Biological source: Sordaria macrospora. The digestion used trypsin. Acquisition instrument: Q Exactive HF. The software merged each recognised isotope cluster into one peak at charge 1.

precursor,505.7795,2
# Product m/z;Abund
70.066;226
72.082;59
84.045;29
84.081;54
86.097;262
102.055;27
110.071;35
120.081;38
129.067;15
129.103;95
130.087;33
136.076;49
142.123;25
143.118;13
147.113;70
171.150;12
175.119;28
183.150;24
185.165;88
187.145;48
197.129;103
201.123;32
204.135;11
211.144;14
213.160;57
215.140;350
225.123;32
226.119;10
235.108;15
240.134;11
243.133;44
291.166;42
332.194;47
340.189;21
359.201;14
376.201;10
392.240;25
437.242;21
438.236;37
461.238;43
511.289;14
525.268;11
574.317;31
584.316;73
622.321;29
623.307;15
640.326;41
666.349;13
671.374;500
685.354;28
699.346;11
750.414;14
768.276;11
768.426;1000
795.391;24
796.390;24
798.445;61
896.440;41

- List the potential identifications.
  ELPPLEGQK
Estimated probability: 0.99

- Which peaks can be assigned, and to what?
  70.066 immonium P | 84.045 immonium E-H2O | 84.081 immonium K-NH3 | 86.097 immonium L/I | 102.055 a1 | 129.103 y1-H2O | 130.087 y1-NH3 | 147.113 y1 | 183.150 int(LP-CO) | 211.144 int(LP) | 215.140 a2 | 225.123 b2-H2O | 243.133 b2 | 332.194 y3 | 340.189 b3 | 376.201 y7-NH3^2+ | 437.242 b4 | 461.238 y4 | 525.268 int(PLEGQ) | 574.317 y5 | 622.321 int(PPLEGQ) | 671.374 y6 | 750.414 y7-H2O | 768.426 y7